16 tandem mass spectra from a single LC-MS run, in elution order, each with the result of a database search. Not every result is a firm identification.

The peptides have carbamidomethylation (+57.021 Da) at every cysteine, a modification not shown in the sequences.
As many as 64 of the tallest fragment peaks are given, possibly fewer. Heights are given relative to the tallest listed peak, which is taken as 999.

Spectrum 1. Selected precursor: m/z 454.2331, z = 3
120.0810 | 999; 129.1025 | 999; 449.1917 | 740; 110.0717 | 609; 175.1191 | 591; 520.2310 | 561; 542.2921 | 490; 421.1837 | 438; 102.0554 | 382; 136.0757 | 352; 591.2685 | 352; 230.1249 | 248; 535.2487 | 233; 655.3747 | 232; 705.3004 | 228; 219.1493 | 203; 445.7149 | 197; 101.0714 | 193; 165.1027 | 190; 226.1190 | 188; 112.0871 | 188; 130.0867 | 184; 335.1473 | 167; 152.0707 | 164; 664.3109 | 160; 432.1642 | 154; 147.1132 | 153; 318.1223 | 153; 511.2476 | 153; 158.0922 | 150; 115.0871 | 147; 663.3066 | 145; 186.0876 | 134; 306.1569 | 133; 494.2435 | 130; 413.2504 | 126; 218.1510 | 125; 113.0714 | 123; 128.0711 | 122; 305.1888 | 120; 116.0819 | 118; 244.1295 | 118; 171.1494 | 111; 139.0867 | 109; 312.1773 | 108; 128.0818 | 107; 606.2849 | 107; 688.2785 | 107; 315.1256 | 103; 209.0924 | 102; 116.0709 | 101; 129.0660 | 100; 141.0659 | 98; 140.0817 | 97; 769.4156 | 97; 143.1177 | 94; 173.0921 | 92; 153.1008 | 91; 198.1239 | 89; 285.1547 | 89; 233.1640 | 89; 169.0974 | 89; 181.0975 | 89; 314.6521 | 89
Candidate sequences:
  KVNAELNAANCR at M+1 (prob. 0.99)
Formula: C54H94N20O19S
Calculated mass: 1358.6725 Da
Source protein: CRISPR-associated regulatory protein, DevR family (cst2, B0MFZ8)
Residues: 71-82
Annotation: 102.0554 imm E; 112.0871 imm R-NH3; 158.0922 y_1-NH3; 175.1191 y_1; 198.1239 b_4-H2O 2+; 285.1547 int. VNA; 318.1223 y_2-NH3; 335.1473 y_2; 413.2504 b_4; 432.1642 y_3-NH3; 449.1917 y_3; 520.2310 y_4; 542.2921 b_5; 591.2685 y_5; 655.3747 b_6; 688.2785 y_6-NH3; 705.3004 y_6; 769.4156 b_7

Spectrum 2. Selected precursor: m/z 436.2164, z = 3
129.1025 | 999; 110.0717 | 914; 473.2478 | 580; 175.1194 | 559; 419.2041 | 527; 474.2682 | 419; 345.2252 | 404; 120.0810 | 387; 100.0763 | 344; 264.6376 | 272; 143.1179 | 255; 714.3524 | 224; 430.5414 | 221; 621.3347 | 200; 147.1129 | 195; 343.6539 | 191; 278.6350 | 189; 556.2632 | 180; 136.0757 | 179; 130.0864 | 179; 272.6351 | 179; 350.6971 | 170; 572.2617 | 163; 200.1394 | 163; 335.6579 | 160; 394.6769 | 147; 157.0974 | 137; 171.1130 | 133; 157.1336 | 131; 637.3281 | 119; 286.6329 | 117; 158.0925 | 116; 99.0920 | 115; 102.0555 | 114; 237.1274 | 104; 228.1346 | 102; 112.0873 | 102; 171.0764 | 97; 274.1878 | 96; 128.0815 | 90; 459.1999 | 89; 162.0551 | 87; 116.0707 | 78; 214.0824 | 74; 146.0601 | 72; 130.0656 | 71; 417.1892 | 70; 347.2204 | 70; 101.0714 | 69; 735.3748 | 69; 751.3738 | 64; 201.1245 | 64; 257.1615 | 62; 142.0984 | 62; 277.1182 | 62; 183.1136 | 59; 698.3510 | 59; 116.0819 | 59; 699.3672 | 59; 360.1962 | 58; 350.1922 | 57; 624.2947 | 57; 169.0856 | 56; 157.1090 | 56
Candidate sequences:
  RFDH(ox)NFEAVR (prob. 0.65)
Annotation: 102.0555 imm E; 110.0717 imm H; 112.0873 imm R-NH3; 120.0810 imm F; 157.1090 y_1-H2O; 158.0925 y_1-NH3; 175.1194 y_1; 257.1615 y_2-NH3; 274.1878 y_2; 286.6329 b_4 2+; 343.6539 b_5 2+; 345.2252 y_3; 417.1892 b_6 2+; 419.2041 b_3; 430.5414 parent-NH3 3+; 474.2682 y_4; 572.2617 b_4; 621.3347 y_5; 735.3748 y_6

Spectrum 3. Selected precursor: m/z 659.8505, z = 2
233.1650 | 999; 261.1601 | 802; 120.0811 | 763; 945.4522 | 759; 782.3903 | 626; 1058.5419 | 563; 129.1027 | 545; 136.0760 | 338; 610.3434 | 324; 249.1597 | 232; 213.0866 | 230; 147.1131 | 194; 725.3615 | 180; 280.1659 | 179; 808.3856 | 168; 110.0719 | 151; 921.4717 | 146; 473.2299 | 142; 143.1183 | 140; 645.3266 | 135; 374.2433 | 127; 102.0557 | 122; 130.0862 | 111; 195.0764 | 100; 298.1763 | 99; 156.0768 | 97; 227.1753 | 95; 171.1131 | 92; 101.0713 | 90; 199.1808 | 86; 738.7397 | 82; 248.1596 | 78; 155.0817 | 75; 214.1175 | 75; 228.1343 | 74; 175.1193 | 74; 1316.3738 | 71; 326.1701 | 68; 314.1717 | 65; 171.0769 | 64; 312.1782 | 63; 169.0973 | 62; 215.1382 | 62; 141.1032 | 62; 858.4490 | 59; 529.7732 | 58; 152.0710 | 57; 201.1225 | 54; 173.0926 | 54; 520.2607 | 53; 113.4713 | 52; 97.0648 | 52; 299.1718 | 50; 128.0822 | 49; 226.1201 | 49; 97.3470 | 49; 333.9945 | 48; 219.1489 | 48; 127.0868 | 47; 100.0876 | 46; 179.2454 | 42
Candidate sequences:
  FIIYGN(deam)GQIRH (prob. 0.99)
Formula: C61H91N17O16
Calculated mass: 1317.6830 Da
Error: +2.6 ppm
Source protein: Gamma-glutamyl phosphate reductase (proA, B0MDN2)
Residues: 403-413
Annotation: 101.0713 imm Q; 110.0719 imm H; 120.0811 imm F; 136.0760 imm Y; 156.0768 y_1; 199.1808 int. II-CO; 227.1753 int. II; 233.1650 a_2; 261.1601 b_2; 299.1718 int. GQI; 312.1782 y_2; 374.2433 b_3; 473.2299 y_8 2+; 529.7732 y_9 2+; 610.3434 y_5; 725.3615 y_6; 782.3903 y_7; 945.4522 y_8; 1058.5419 y_9

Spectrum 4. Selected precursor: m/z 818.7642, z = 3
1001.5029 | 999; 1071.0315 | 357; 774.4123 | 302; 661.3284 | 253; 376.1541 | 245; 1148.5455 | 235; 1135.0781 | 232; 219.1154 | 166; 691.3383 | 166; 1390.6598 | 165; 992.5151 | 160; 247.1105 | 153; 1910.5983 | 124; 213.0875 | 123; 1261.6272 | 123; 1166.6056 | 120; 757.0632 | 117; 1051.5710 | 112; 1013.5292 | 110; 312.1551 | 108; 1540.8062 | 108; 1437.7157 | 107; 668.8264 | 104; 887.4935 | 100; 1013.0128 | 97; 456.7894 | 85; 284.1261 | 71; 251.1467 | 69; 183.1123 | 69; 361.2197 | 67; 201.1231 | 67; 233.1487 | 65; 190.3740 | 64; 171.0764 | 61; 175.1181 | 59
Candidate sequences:
  AIKN(deam)GSQTLTSGKDYILGNESVR at M+2 (prob. 0.90)
Formula: C104H174N30O38
Calculated mass: 2451.2605 Da
Source protein: Repeat protein (ANACAC_01693, B0MDQ0)
Residues: 308-330
Annotation: 175.1181 y_1; 361.2197 y_3; 661.3284 y_6; 774.4123 y_7; 887.4935 y_8; 1013.0128 y_19 2+; 1148.5455 y_10-NH3; 1437.7157 y_13

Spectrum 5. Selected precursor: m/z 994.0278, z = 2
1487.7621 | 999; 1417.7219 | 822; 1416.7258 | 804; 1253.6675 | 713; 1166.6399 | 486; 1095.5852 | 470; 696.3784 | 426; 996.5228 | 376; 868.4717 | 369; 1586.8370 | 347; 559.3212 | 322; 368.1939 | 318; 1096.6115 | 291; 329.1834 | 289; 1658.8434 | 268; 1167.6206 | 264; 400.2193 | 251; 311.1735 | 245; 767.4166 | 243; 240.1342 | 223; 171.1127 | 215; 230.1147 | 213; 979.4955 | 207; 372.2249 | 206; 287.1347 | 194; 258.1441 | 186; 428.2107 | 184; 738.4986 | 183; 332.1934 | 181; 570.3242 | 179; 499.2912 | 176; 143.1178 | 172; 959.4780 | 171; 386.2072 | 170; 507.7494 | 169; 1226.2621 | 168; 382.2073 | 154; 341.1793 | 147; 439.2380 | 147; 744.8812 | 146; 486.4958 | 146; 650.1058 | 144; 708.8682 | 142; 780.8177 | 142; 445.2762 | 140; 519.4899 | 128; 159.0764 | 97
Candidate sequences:
  GISAAVAYSAVQTAHNINAK at M+1 (prob. 0.99)
Formula: C86H140N26O28
Calculated mass: 1985.0330 Da
Source protein: Pyruvate kinase (pyk, B0M9Z8)
Residues: 361-380
Annotation: 143.1178 a_2; 159.0764 int. SA; 171.1127 b_2; 230.1147 int. QT; 240.1342 b_3-H2O; 258.1441 b_3; 311.1735 b_4-H2O; 329.1834 b_4; 332.1934 y_3; 372.2249 a_5; 382.2073 b_5-H2O; 386.2072 int. SAVQ; 400.2193 b_5; 445.2762 y_4; 499.2912 b_6; 559.3212 y_5; 570.3242 b_7; 696.3784 y_6; 708.8682 y_13 2+; 767.4166 y_7; 868.4717 y_8; 979.4955 y_9-NH3; 996.5228 y_9; 1095.5852 y_10; 1166.6399 y_11; 1253.6675 y_12; 1416.7258 y_13; 1417.7219 y_13 isotope; 1487.7621 y_14; 1586.8370 y_15

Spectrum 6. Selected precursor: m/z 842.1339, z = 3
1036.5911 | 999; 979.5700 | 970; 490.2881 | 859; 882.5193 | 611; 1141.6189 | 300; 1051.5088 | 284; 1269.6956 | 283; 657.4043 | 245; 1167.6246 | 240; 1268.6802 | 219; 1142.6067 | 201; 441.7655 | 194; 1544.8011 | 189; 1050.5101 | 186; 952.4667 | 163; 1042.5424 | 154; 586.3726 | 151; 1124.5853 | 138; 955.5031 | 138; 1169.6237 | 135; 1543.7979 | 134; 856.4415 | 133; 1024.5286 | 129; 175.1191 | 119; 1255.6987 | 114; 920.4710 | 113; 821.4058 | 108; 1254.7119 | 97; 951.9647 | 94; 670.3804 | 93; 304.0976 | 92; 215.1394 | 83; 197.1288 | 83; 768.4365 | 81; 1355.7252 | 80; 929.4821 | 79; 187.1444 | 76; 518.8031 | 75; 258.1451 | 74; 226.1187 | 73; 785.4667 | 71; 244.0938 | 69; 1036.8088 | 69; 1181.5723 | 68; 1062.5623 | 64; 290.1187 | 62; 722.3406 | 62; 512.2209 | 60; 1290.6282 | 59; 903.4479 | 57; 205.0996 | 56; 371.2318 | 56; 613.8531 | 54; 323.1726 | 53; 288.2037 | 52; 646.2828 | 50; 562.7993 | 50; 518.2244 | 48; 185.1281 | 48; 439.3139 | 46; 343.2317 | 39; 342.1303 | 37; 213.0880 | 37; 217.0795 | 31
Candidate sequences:
  LKEELGGEVSVITMGPPQAAQVIR at M+2 (prob. 0.99)
Formula: C110H188N30O35S
Calculated mass: 2521.3574 Da
Source protein: Electron transfer flavoprotein small subunit (ANACAC_01351, B0MCQ9)
Residues: 72-95
Annotation: 175.1191 y_1; 187.1444 int. IT-CO; 197.1288 int. IT-H2O; 215.1394 int. IT; 226.1187 int. PQ; 244.0938 int. GGE; 258.1451 int. KE; 288.2037 y_2; 290.1187 int. TMG; 323.1726 int. PPQ; 343.2317 a_3; 371.2318 b_3; 441.7655 y_8 2+; 490.2881 y_9 2+; 518.8031 y_10 2+; 562.7993 b_11-NH3 2+; 586.3726 y_5; 657.4043 y_6; 670.3804 b_6; 768.4365 y_7-NH3; 785.4667 y_7; 856.4415 b_8; 882.5193 y_8; 955.5031 b_9; 979.5700 y_9; 1024.5286 b_10-H2O; 1036.5911 y_10; 1042.5424 b_10; 1124.5853 b_11-NH3; 1141.6189 b_11; 1167.6246 y_11; 1254.7119 b_12; 1268.6802 y_12; 1355.7252 b_13; 1543.7979 b_15; 1544.8011 b_15 isotope

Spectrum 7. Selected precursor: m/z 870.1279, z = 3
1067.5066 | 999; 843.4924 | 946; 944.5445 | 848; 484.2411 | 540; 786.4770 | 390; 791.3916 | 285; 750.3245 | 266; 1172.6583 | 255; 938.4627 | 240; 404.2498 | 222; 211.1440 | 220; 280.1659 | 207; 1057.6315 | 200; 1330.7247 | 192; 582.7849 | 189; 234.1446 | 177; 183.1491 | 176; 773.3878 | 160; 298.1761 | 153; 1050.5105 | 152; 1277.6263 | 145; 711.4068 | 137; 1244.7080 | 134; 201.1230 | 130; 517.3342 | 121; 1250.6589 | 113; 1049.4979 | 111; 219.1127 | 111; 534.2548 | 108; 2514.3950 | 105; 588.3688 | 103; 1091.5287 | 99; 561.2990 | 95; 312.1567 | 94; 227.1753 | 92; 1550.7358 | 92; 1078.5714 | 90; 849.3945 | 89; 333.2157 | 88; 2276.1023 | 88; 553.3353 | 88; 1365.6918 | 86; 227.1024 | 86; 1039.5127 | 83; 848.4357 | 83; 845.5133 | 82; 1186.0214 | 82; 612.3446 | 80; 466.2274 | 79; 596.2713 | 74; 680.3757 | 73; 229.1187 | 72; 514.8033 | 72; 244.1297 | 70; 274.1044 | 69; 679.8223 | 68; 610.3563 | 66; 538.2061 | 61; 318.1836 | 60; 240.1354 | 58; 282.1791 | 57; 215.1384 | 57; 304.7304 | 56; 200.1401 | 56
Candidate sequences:
  FAVKDTEFEPLSADLTGPTAIAVSK at M+1 (prob. 0.99)
Formula: C118H187N27O39
Calculated mass: 2606.3479 Da
Source protein: Large ribosomal subunit protein uL10 (rplJ, B0MHE3)
Residues: 61-85
Annotation: 183.1491 int. PL-CO; 201.1230 int. LS; 211.1440 int. PL; 215.1384 int. LT; 219.1127 b_2; 227.1024 int. EP; 229.1187 int. DL; 234.1446 y_2; 244.1297 int. KD; 274.1044 int. SAD; 280.1659 int. PLS-H2O; 298.1761 int. PLS; 318.1836 b_3; 333.2157 y_3; 404.2498 y_4; 484.2411 int. PLSAD; 517.3342 y_5; 534.2548 b_9 2+; 553.3353 int. PTAIAV; 561.2990 b_5; 582.7849 b_10 2+; 588.3688 y_6; 773.3878 b_7-H2O; 786.4770 y_8; 791.3916 b_7; 843.4924 y_9; 938.4627 b_8; 944.5445 y_10; 1039.5127 a_9; 1049.4979 b_9-H2O; 1050.5105 b_9-H2O isotope; 1057.6315 y_11; 1067.5066 b_9; 1172.6583 y_12; 1277.6263 b_11; 1330.7247 y_14; 1550.7358 b_14

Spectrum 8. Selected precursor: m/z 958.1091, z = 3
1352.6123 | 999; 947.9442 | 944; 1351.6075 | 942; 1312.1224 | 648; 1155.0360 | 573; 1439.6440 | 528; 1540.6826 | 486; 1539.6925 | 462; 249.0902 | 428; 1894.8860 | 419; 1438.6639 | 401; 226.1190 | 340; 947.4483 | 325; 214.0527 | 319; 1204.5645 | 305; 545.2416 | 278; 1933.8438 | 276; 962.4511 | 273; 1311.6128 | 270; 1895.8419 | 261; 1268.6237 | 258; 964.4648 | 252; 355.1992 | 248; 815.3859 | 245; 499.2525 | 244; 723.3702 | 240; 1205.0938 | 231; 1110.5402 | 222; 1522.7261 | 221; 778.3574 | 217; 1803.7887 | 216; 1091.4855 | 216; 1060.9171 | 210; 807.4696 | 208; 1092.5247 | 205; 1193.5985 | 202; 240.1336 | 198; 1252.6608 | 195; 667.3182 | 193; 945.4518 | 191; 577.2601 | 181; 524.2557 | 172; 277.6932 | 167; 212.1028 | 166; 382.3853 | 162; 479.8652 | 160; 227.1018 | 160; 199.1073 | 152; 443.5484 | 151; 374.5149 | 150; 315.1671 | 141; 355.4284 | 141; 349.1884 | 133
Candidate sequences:
  TM(ox)SGAVWLDPEKTSPYEFYQYWR at M+2 (prob. 0.85)
Formula: C134H184N30O39S
Calculated mass: 2869.3058 Da
Source protein: Tyrosine--tRNA ligase (tyrS, B0ME17)
Residues: 232-254
Annotation: 249.0902 b_2; 315.1671 int. SGAV; 355.1992 int. PEK; 499.2525 b_6-CH4SO; 524.2557 y_3; 545.2416 b_6-H2O; 815.3859 y_5; 947.4483 y_14 2+; 947.9442 y_14 2+ isotope; 962.4511 y_6; 1091.4855 y_7; 1311.6128 y_21 2+; 1312.1224 y_21 2+ isotope; 1351.6075 y_9; 1352.6123 y_9 isotope; 1438.6639 y_10; 1539.6925 y_11; 1540.6826 y_11 isotope

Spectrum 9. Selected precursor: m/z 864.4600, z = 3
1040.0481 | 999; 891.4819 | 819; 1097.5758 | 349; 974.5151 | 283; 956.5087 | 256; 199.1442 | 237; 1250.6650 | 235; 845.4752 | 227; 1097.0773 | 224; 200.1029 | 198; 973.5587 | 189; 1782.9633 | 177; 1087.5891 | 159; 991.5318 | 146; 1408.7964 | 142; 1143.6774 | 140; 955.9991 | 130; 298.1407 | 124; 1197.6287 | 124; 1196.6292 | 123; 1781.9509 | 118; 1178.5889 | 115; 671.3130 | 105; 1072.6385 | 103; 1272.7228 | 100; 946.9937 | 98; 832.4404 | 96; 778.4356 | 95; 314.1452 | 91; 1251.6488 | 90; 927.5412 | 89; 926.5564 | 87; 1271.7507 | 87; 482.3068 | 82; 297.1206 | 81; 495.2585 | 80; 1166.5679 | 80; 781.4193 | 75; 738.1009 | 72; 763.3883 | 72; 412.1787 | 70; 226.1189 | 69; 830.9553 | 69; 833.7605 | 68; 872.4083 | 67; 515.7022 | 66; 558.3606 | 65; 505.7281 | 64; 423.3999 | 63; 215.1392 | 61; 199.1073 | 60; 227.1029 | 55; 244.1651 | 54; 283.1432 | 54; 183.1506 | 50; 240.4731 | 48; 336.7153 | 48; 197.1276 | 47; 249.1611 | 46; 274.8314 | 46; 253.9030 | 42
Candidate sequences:
  VVAQNPAEPEFHQAVKEVLESLR at M+1 (prob. 0.98)
Formula: C115H184N32O36
Calculated mass: 2589.3551 Da
Source protein: Glutamate dehydrogenase (ANACAC_03049, B0MHT7)
Residues: 32-54
Annotation: 199.1073 int. EP-CO; 199.1442 b_2; 200.1029 int. AQ; 227.1029 int. EP; 283.1432 int. NPA; 298.1407 int. PAE; 314.1452 int. AQN; 495.2585 b_5-NH3; 778.4356 y_13 2+; 845.4752 y_7; 891.4819 y_15 2+; 946.9937 y_16-H2O 2+; 955.9991 y_16 2+; 956.5087 y_16 2+ isotope; 973.5587 y_8; 991.5318 y_17 2+; 1040.0481 y_18 2+; 1072.6385 y_9; 1097.0773 y_19 2+; 1097.5758 y_19 2+ isotope; 1143.6774 y_10; 1196.6292 y_21 2+; 1271.7507 y_11; 1408.7964 y_12; 1781.9509 y_15; 1782.9633 y_15 isotope

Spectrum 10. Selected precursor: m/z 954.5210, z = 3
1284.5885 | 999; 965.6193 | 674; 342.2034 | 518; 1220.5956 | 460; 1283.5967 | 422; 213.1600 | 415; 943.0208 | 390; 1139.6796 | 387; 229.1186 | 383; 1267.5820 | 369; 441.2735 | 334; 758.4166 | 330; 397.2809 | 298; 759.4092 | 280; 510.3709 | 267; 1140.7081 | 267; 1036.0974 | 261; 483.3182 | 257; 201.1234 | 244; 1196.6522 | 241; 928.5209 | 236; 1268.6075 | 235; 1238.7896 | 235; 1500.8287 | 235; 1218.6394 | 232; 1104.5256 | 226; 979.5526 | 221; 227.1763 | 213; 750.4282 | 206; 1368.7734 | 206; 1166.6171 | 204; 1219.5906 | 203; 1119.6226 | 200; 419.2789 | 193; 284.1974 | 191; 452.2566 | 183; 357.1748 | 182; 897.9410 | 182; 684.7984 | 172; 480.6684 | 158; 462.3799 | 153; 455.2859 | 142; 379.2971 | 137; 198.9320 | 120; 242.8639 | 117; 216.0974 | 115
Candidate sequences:
  LDADDFIKDAYILEVSSPGLGRPLKK at M+1 (prob. 0.60)
Annotation: 201.1234 a_2; 229.1186 b_2; 342.2034 int. LEV; 455.2859 int. ILEV; 483.3182 y_9 2+; 965.6193 y_9; 1036.0974 y_19 2+; 1104.5256 b_10; 1139.6796 y_11; 1267.5820 b_11

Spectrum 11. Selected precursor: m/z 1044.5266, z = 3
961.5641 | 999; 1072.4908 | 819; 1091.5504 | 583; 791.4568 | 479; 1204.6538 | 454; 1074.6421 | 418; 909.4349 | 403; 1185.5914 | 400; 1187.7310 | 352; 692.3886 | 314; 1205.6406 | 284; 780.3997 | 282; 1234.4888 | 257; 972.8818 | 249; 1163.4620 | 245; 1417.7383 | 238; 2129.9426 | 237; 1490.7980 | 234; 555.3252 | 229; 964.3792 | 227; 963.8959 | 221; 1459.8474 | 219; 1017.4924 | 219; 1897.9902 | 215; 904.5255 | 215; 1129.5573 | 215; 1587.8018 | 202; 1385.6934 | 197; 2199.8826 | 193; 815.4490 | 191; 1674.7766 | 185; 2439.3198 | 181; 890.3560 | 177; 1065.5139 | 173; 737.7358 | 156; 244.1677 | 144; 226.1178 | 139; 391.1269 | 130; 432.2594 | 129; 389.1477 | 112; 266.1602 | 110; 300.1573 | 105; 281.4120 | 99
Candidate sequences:
  GIGQEYILKPQASATCEVLYELFETDR at M+1 (prob. 0.55)
Annotation: 780.3997 y_6; 909.4349 y_7; 1072.4908 y_8; 1185.5914 y_9; 1674.7766 y_13

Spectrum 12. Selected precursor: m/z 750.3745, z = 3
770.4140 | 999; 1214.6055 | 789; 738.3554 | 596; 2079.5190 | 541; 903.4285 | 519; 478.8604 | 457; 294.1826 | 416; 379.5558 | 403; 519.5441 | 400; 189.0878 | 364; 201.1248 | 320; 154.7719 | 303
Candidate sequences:
  DTGSFNVSILSEEVTFDIFK at M+1 (prob. 0.60)
Annotation: 189.0878 a_2; 201.1248 int. SI; 294.1826 y_2; 770.4140 y_6; 903.4285 b_9-H2O; 1214.6055 y_10

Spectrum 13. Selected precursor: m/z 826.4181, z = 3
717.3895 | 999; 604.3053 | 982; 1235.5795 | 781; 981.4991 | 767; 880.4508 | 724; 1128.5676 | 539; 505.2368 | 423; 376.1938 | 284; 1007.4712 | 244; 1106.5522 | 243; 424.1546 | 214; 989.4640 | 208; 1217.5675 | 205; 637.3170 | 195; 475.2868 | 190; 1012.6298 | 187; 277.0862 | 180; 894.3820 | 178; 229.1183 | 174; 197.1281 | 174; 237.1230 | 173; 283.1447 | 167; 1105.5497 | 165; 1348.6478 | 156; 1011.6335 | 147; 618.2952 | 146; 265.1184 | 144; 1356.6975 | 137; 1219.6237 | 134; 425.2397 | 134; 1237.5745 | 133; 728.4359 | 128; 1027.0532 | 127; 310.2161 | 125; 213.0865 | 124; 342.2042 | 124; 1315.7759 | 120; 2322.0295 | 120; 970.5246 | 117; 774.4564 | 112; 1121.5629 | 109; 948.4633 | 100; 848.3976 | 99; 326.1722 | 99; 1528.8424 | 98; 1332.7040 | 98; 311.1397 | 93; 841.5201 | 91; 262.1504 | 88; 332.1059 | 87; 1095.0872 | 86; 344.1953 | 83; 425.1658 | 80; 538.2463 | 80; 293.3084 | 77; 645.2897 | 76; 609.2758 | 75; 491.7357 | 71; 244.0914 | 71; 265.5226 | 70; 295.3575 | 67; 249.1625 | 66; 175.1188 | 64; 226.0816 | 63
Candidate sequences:
  ENTYKEEILDIFTYIVENSR at M+1 (prob. 0.99)
Formula: C111H170N26O38
Calculated mass: 2475.2169 Da
Source protein: Shikimate kinase (aroK, B0MDT6)
Residues: 62-81
Annotation: 175.1188 y_1; 226.0816 b_2-H2O; 229.1183 int. LD; 237.1230 int. TY-CO; 244.0914 b_2; 262.1504 y_2; 265.1184 int. TY; 342.2042 int. ILD; 376.1938 y_3; 505.2368 y_4; 604.3053 y_5; 618.2952 b_10 2+; 717.3895 y_6; 880.4508 y_7; 894.3820 b_7; 981.4991 y_8; 989.4640 b_8-H2O; 1007.4712 b_8; 1128.5676 y_9; 1217.5675 b_10-H2O; 1235.5795 b_10

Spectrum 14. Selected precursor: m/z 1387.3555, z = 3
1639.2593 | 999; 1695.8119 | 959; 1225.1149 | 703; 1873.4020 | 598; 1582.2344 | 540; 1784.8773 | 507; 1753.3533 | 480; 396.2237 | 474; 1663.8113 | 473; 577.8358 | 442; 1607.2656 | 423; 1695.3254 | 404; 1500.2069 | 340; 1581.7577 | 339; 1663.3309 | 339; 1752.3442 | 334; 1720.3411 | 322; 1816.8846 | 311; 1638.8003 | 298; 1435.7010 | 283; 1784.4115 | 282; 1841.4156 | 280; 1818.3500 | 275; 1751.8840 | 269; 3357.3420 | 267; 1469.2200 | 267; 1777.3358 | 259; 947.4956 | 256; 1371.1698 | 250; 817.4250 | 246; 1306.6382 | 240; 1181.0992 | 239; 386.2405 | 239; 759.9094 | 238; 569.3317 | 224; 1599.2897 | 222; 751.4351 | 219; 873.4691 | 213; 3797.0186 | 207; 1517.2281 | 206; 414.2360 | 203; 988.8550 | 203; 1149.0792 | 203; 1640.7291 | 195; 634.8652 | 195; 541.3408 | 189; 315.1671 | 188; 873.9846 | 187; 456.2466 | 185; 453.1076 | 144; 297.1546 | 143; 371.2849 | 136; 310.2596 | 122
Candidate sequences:
  SIGGVIEILDYMEQYSPNAWM(ox)LNYSNPAAIVAEATRR at M+1 (prob. 0.60)
  SIGGVIEILDYMEQYSPNAW(ox)MLNYSNPAAIVAEATRR at M+1 (prob. 0.20)
  SIGGVIEILDYMEQYSP(ox)NAWMLNYSNPAAIVAEATRR at M+1 (prob. 0.10)
Localization is not certain.
Source protein: Maltose-6'-phosphate glucosidase MalH (malH, B0MHY0)
Residues: 147-183
Annotation (top candidate): 297.1546 b_4-H2O; 315.1671 b_4; 386.2405 a_5; 396.2237 b_5-H2O; 414.2360 b_5; 569.3317 y_11-NH3 2+; 577.8358 y_11 2+; 634.8652 y_12 2+; 751.4351 b_8-H2O; 759.9094 y_14 2+; 873.4691 y_16 2+; 1181.0992 y_21 2+; 1500.2069 y_26 2+; 1581.7577 y_27 2+; 1607.2656 y_28-CH4SO 2+; 1639.2593 y_28 2+; 1663.8113 y_29-CH4SO 2+; 1695.8119 y_29 2+; 1720.3411 y_30-CH4SO 2+; 1752.3442 y_30 2+; 1784.8773 y_31-CH4SO 2+; 1816.8846 y_31 2+; 1841.4156 y_32-CH4SO 2+; 1873.4020 y_32 2+

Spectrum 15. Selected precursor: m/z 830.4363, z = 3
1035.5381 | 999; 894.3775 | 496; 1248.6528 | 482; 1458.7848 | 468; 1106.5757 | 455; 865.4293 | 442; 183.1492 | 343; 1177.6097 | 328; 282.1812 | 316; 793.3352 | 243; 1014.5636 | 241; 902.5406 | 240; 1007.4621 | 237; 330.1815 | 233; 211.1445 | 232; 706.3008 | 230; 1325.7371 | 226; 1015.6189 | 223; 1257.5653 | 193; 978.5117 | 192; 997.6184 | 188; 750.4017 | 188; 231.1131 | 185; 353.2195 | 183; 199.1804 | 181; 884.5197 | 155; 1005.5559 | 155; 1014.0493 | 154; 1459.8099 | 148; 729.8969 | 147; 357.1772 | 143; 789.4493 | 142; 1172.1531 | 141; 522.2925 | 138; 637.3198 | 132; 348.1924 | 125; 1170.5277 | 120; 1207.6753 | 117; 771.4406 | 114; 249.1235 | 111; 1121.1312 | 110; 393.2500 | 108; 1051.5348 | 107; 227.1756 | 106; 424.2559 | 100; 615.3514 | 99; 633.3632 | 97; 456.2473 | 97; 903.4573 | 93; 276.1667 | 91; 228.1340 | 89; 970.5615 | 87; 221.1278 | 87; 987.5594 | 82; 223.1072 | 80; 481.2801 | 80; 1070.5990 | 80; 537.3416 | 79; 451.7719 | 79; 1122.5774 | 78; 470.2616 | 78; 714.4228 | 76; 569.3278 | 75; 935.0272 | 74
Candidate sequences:
  LISASYSLLGLISYLTSGEDETR at M+1 (prob. 0.90)
Formula: C110H178N26O39
Calculated mass: 2487.2745 Da
Source protein: Ribosome-binding ATPase YchF (ychF, B0M8Y9)
Residues: 282-304
Annotation: 199.1804 a_2; 227.1756 b_2; 276.1667 y_2; 706.3008 y_6; 793.3352 y_7; 894.3775 y_8; 987.5594 b_10-H2O; 1005.5559 b_10; 1007.4621 y_9; 1170.5277 y_10; 1257.5653 y_11

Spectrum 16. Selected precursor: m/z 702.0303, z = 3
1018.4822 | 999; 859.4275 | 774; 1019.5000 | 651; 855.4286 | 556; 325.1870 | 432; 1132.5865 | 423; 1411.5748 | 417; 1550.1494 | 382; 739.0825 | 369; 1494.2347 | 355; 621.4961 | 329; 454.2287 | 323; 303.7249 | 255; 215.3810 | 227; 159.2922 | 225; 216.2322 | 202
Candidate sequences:
  YELPLNEIIYDFFDALK at M+1 (prob. 0.60)
Annotation: 325.1870 int. PLN; 454.2287 int. PLNE; 855.4286 y_7; 859.4275 b_7; 1018.4822 y_8

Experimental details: The study covers Anaerostipes caccae and Pseudoramibacter alactolyticus. Proteins were proteolysed with trypsin. Setup: Q Exactive, HCD.